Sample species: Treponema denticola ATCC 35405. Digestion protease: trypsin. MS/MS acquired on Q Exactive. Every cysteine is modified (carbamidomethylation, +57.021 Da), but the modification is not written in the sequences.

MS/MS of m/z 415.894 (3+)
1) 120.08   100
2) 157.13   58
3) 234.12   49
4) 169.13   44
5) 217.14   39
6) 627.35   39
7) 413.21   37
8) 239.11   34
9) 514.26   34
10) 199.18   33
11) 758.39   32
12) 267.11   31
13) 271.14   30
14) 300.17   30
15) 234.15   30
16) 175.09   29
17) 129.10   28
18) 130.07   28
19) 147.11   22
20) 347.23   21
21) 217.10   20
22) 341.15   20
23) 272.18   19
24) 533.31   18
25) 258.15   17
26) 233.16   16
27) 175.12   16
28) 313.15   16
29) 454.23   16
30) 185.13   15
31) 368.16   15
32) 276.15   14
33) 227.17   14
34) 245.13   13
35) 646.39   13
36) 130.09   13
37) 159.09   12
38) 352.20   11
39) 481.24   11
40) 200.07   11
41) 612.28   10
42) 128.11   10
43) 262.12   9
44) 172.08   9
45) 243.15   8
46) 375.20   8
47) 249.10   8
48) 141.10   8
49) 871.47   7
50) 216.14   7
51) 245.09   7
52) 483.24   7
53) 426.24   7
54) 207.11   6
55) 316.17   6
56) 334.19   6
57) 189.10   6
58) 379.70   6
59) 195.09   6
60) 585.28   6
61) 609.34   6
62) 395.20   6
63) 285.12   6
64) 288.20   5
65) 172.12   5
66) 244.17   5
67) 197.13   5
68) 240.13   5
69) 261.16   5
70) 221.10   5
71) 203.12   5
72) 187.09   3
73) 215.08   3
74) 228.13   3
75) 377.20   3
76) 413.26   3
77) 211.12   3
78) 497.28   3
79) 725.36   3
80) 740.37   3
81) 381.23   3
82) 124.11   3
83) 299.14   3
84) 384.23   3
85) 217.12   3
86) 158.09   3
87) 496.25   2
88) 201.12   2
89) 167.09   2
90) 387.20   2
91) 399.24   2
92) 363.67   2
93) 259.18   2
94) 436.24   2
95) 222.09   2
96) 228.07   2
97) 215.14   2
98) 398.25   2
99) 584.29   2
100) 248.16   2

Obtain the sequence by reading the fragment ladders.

The neutral mass calculated from the precursor m/z 415.894 and charge 3+ is 1244.660 Da.

The y ions, taken from the C-terminus, build up from water plus a proton (19.018):
y1 147.11: +128.09 = K
y2 276.15: +129.04 = E
y3 413.21: +137.06 = H
y4 514.26: +101.05 = T
y5 627.35: +113.09 = L/I
y6 758.39: +131.04 = M
y7 871.47: +113.08 = L/I
What is left from the last y ion to MH+: 374.20 = an unread stretch

b ladder (N-terminus first), start = proton (1.007):
b2 262.12: +261.11 = a gap that could be F + N
b3 375.20: +113.08 = L/I

The steps fix (261.11 Da)LLMLTHEK, where a mass stands for residues that they leave open. L is written for L/I.

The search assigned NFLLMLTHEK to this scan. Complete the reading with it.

261.11 Da is NF, whose residues add up to 261.111.
The peptide's calculated mass is 1244.659 Da.

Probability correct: 99%
Ions assigned: 147.11 = y1, 276.15 = y2, 413.21 = y3, 207.11 = y3++, 514.26 = y4, 627.35 = y5, 758.39 = y6, 379.70 = y6++, 871.47 = y7, 436.24 = y7++, 262.12 = b2, 375.20 = b3, 129.10 = y1-H2O, 130.09 = y1-NH3, 258.15 = y2-H2O, 395.20 = y3-H2O, 496.25 = y4-H2O, 609.34 = y5-H2O, 740.37 = y6-H2O, 245.09 = b2-NH3, 234.12 = a2, 334.19 = int. LTH-H2O, 352.20 = int. LTH, 368.16 = int. THE, 481.24 = int. LTHE, 483.24 = int. MLTH, 120.08 = F immonium